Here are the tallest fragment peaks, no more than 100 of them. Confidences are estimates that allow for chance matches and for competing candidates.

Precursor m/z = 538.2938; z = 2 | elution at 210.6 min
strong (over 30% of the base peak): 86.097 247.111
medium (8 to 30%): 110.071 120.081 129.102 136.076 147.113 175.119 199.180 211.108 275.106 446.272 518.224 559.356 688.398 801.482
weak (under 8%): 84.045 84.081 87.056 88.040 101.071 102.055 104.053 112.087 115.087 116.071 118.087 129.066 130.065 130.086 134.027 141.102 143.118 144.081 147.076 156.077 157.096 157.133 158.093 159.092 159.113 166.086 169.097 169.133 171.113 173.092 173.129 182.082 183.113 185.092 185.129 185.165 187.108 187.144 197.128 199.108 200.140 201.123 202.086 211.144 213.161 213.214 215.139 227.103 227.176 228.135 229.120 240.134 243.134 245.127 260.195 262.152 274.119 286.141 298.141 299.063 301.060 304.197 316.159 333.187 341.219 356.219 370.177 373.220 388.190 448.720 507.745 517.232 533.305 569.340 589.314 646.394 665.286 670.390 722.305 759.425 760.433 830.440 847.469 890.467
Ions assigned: [(175.12, "y1"), (262.15, "y2"), (333.19, "y3"), (446.27, "y4"), (559.36, "y5"), (688.40, "y6"), (801.48, "y7"), (275.11, "b2"), (388.19, "b3"), (517.23, "b4"), (158.09, "y1-NH3"), (245.13, "y2-NH3"), (316.16, "y3-NH3"), (670.39, "y6-H2O"), (370.18, "b3-H2O"), (134.03, "a1"), (247.11, "a2"), (157.13, "internal LA-CO"), (185.13, "internal LA"), (199.18, "internal LI-CO"), (215.14, "internal IE-CO"), (227.18, "internal LI"), (243.13, "internal IE"), (356.22, "internal LIE"), (84.05, "imm E-H2O"), (86.10, "imm L/I"), (102.06, "imm E"), (112.09, "imm R-NH3")]
Sequence: C[Carboxymethyl]LIEILASR
ID confidence: 99%
Modifications: carboxymethylation on C1 | Formula: C46H82N12O15S | Mass error: -1.2 ppm | Matched intensity: 57% | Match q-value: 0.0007 | Observed mass: 1074.573 Da | Order not shown by the fragments: C1-L2

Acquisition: The study's record names Callithrix jacchus and Mus musculus. Sample conditions: health: normal; time: adult; extract: postsynaptic density fraction. enzyme=trypsin. Data were collected with HCD fragmentation on Q Exactive HF-X.